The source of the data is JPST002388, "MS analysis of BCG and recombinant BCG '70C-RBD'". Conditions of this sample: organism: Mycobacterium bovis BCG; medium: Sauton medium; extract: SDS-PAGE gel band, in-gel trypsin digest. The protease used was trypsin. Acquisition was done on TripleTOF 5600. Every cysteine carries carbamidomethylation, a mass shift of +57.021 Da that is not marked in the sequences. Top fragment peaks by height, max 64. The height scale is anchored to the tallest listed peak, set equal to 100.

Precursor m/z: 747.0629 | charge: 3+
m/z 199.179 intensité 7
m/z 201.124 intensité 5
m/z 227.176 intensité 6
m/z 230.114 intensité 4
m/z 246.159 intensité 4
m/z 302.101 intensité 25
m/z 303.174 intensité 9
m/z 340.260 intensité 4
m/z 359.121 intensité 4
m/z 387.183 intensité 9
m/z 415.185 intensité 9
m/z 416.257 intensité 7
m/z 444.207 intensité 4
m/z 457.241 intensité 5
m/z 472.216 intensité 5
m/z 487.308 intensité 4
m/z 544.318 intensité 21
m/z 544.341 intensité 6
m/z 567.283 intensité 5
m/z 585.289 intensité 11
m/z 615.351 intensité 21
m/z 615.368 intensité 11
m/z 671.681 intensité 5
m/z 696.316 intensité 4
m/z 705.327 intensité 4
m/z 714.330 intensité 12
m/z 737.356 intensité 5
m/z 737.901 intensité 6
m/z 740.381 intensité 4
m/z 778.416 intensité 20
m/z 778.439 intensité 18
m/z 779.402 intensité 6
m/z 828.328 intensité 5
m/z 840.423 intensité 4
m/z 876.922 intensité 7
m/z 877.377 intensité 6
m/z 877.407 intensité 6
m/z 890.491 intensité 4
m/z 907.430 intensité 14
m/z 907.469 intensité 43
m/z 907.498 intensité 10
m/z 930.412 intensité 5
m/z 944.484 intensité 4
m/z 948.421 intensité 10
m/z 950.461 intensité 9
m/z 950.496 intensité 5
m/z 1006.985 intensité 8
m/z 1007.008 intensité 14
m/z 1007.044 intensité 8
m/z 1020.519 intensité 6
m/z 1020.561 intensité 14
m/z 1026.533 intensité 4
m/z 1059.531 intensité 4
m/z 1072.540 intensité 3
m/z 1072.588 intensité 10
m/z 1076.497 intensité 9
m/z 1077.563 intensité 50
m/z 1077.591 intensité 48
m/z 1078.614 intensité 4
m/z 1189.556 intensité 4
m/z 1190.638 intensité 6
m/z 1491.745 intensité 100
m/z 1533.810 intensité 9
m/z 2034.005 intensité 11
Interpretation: IILFGDEEHLPYDRPPLSK
Assignment confidence: strong
Lower-ranked matches: none found
PTMs: none
Elemental formula: C104H159N25O30
Error: -0.7 ppm
Matched intensity: 9%
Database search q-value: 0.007
Assignments: y9 at 1072.588; y15++ at 876.922; y16++ at 950.461; y17++ at 1007.008; b2 at 227.176; b3 at 340.260; b5 at 544.341; a2 at 199.179
Probably mixed in: ADDIGLEYAGALGAR (2+), giving b3 at 302.101; b4 at 415.185; y6 at 544.318; b6 at 585.289; b7 at 714.330; y8 at 778.416; y9 at 907.469; b11 at 1076.497; y11 at 1077.563